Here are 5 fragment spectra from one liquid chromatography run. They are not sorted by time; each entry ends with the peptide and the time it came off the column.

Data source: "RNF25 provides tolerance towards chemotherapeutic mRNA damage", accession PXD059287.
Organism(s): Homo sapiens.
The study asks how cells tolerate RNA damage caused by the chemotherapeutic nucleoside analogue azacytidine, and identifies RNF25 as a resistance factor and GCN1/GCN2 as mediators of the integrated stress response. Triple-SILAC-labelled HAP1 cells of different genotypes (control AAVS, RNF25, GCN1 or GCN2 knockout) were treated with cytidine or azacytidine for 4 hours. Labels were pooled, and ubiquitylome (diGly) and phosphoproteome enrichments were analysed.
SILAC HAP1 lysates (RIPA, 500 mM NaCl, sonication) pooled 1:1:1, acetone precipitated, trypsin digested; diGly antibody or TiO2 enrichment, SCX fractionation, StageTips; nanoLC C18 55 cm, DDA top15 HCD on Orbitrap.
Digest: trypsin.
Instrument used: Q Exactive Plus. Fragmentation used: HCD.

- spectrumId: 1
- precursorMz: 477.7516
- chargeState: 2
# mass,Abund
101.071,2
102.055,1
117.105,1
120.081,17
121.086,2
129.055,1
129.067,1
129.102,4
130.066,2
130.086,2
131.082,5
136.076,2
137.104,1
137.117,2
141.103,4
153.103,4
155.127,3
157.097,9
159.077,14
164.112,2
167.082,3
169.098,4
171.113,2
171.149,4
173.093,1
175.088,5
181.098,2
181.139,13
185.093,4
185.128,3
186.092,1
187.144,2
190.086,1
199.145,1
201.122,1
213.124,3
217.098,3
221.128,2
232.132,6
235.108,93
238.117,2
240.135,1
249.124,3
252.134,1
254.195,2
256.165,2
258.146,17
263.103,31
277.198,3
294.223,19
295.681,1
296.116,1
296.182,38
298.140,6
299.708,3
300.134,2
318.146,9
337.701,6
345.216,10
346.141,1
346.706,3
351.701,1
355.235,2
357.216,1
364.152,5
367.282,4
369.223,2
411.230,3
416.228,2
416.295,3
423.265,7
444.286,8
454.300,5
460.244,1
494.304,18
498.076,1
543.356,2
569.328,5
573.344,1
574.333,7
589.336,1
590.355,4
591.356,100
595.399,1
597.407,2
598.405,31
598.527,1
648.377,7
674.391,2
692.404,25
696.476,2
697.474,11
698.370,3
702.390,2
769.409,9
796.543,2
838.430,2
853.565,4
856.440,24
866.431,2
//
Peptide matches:
1. DFTPAELR[+6.0201] [high]
Assignments:
- y1, 181.139
- y2, 294.223
- y3, 423.265
- y4, 494.304
- y5, 591.356
- y5^2, 296.182
- y6, 692.404
- y6^2, 346.706
- b2, 263.103
- b3, 364.152
- y1-NH3, 164.112
- y2-NH3, 277.198
- y5-H2O, 573.344
- y5-NH3, 574.333
- y6-H2O, 674.391
- y6-H2O^2, 337.701
- y7-H2O^2, 411.230
- b3-H2O, 346.141
- a2, 235.108
- int PA-CO, 141.103
- int PA, 169.098
- int FT-CO, 221.128
- int FT, 249.124
- int PAE, 298.140
- immonium E, 102.055
- immonium F, 120.081
- immonium F 13C, 121.086
tR = 45.8 min

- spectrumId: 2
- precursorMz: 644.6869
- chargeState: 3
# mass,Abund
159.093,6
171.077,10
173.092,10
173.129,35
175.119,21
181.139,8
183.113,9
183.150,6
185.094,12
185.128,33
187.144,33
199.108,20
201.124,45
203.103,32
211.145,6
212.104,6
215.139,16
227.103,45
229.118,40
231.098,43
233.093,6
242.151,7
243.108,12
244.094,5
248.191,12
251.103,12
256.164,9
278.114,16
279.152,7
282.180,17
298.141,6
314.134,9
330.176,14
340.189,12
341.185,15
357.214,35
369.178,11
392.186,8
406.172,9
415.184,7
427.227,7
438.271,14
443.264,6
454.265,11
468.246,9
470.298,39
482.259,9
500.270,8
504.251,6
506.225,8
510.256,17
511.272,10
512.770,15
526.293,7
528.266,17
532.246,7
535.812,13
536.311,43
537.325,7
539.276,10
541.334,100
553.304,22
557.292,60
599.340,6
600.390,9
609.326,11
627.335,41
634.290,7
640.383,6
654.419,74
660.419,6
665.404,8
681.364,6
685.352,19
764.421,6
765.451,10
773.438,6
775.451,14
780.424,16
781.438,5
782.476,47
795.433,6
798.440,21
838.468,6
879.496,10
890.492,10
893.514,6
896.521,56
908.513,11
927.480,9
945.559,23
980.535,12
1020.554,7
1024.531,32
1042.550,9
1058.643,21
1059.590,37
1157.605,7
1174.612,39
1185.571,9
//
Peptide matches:
1. TPESIVPIAPELQPSTSR[+10.0083] [high]
Assignments:
- y1, 185.128
- y5, 557.292
- y5^2, 279.152
- y6, 685.352
- y7, 798.440
- y8, 927.480
- y9, 1024.531
- y9^2, 512.770
- b2, 199.108
- b4, 415.184
- b5, 528.266
- b6, 627.335
- b9, 908.513
- y5-H2O, 539.276
- y7-H2O, 780.424
- y9-NH3^2, 504.251
- b5-H2O, 510.256
- b6-H2O, 609.326
- b9-H2O, 890.492
- a5, 500.270
- a6, 599.340
- int PIA, 282.180
- int APE, 298.141
- int PES, 314.134
- int PEL, 340.189
- int PELQ, 468.246
- int PESIV, 526.293
tR = 63.7 min

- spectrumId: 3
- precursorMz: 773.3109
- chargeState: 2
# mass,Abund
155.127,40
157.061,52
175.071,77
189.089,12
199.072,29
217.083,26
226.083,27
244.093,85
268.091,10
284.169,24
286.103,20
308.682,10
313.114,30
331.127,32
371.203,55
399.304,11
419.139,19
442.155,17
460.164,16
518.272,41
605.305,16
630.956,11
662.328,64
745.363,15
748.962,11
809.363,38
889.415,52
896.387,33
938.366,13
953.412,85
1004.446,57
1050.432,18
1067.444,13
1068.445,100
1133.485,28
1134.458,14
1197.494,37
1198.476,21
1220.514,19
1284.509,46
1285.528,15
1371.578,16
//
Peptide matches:
1. SSSSEDGSM[+15.9949]GSFSEK[+8.0142] [high]
Assignments:
- y1, 155.127
- y2, 284.169
- y3, 371.203
- y4, 518.272
- y5, 605.305
- y6, 662.328
- y7, 809.363
- y8, 896.387
- y9, 953.412
- y10, 1068.445
- y11, 1197.494
- y12, 1284.509
- b2, 175.071
- y7-CH4SO, 745.363
- y9-CH4SO, 889.415
- y10-CH4SO, 1004.446
- y10-H2O, 1050.432
- y11-CH4SO, 1133.485
- y12-CH4SO, 1220.514
- b2-H2O, 157.061
- b3-H2O, 244.093
- b4-H2O, 331.127
- b5-H2O, 460.164
- int SE-CO, 189.089
- int SE-H2O, 199.072
- int SE, 217.083
- int SSED, 419.139
tR = 20.9 min

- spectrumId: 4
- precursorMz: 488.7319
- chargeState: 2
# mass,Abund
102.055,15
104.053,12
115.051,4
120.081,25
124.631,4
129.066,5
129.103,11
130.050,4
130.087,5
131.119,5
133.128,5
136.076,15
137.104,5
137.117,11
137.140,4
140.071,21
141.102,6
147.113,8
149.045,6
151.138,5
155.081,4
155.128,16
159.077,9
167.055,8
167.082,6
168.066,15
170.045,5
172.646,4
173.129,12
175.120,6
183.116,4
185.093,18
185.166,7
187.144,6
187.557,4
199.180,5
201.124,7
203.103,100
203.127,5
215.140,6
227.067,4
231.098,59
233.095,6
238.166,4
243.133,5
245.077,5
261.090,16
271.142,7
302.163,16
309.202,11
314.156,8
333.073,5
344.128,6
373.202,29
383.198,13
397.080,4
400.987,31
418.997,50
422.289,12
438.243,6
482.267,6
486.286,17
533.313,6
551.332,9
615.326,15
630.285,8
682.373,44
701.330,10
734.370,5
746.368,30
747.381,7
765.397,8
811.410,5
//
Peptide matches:
1. TEMEIAM[+15.9949]K[+8.0142] [high]
Assignments:
- y1, 155.128
- y2, 302.163
- y3, 373.202
- y4, 486.286
- y5, 615.326
- y6, 746.368
- b2, 231.098
- y1-H2O, 137.117
- y2-CH4SO, 238.166
- y3-CH4SO, 309.202
- y4-CH4SO, 422.289
- y5-CH4SO, 551.332
- y6-CH4SO, 682.373
- y7-CH4SO, 811.410
- b3-H2O, 344.128
- a2, 203.103
- immonium E, 102.055
- immonium M, 104.053
tR = 27.5 min

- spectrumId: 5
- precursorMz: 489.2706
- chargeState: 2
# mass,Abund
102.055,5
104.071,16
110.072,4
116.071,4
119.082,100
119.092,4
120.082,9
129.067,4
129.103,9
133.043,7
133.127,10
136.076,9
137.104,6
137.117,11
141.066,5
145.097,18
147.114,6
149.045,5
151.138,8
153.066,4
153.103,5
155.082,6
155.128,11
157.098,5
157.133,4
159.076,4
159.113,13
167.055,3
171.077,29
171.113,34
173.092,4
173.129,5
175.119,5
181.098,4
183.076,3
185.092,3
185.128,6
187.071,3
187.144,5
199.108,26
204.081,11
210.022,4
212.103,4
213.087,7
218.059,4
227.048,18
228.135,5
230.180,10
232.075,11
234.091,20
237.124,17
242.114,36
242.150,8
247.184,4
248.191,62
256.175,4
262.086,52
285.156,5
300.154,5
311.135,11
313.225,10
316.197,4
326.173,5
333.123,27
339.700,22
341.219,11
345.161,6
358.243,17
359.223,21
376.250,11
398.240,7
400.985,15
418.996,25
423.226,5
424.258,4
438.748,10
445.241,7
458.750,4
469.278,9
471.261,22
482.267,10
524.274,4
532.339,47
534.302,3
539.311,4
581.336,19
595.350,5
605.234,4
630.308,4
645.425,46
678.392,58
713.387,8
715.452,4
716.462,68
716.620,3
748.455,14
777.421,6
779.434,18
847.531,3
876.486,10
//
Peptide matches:
1. TPTPPEVTK[+8.0142] [fairly high]
Assignments:
- y1, 155.128
- y2, 256.175
- y5, 581.336
- y6, 678.392
- y6^2, 339.700
- y7, 779.434
- y8, 876.486
- y8^2, 438.748
- b2, 199.108
- b3, 300.154
- y1-H2O, 137.117
- b2-H2O, 181.098
- a2, 171.113
- immonium E, 102.055
tR = 28.5 min